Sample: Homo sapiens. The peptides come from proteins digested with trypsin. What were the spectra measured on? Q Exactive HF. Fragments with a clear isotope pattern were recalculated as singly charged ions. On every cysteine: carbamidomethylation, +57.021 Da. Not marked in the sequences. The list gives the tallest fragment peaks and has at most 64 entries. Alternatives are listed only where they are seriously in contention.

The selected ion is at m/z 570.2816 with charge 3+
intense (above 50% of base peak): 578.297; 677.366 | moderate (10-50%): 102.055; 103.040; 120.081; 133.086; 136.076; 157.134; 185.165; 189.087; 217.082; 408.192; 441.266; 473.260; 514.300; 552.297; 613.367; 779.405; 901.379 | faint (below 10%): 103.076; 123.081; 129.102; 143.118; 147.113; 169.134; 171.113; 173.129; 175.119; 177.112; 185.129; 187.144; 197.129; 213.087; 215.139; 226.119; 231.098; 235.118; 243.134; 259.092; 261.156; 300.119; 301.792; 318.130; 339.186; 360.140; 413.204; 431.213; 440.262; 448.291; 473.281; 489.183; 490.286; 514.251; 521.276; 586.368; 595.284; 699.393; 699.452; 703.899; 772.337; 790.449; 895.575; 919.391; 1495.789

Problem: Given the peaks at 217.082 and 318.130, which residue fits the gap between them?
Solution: Difference 101.048, in line with threonine (T) (residue mass 101.048).

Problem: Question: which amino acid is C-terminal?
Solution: Lysine, i.e. K.

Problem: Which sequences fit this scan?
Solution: SETITEEELVGLM(+15.99)NK
Probability: 0.99
Competing matches: none found

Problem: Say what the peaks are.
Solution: imm. E (102.055); y1-H2O (129.102); GL-CO internal (143.118); y1 (147.113); GL internal (171.113); TI-CO internal (187.144); a2 (189.087); TI-H2O internal (197.129); ET-H2O internal (213.087); TI internal (215.139); b2 (217.082); ET internal (231.098); EL internal (243.134); EE internal (259.092); y2 (261.156); b3-H2O (300.119); b3 (318.130); y6^2 (339.186); TEE internal (360.140); y3 (408.192); b4-H2O (413.204); b4 (431.213); TEEE internal (489.183); b5-H2O (514.251); y5-CH4SO (514.300); y4 (521.276); y5 (578.297); y6-CH4SO (613.367); y6 (677.366); b7-H2O (772.337); y7 (790.449); b8-H2O (901.379); b8 (919.391)

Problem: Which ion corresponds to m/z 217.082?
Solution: m/z 217.082 is labelled b2, which refers to the first 2 residues (SE), charge 1+.

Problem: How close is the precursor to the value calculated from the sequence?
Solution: Against the calculated m/z of 570.2818, the error is -0.4 ppm.

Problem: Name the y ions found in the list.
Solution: y1, y2, y3, y4, y5, y6 and y7.